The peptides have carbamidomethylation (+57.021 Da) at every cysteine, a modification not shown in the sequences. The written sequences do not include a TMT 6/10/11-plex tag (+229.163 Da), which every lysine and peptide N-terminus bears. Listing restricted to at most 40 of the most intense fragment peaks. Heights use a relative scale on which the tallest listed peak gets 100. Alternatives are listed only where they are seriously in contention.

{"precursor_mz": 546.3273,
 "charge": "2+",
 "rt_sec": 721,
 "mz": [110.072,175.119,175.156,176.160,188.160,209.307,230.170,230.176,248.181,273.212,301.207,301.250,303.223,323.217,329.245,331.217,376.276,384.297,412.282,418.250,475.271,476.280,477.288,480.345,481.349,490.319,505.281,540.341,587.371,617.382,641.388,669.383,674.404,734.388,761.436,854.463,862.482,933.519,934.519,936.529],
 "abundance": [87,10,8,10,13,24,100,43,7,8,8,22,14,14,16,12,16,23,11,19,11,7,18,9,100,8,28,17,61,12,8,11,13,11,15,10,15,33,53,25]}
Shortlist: {"TSSPGGK": "probable, 95%"}
Modifications: only the fixed ones
Precursor mass error: +1.1 ppm
Share of listed intensity explained: 33%
Cleavages seen: 5 of 6
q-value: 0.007
Taxon: Homo sapiens
Neutral mass: 1090.640 Da
Identified fragments:
y1 376.276
y3 490.319
y4 587.371
y5 674.404
y6 761.436
b1 331.217
b2 418.250
b3 505.281
a1 303.223
a3 477.288
whole tag 230.170

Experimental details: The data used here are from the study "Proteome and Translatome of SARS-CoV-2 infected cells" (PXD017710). Taxonomy: Homo sapiens. Conditions of this sample: run type: fraction series; material: cells; fraction: 4. Cleaved with trypsin. How were the spectra acquired? On Q Exactive HF, using HCD.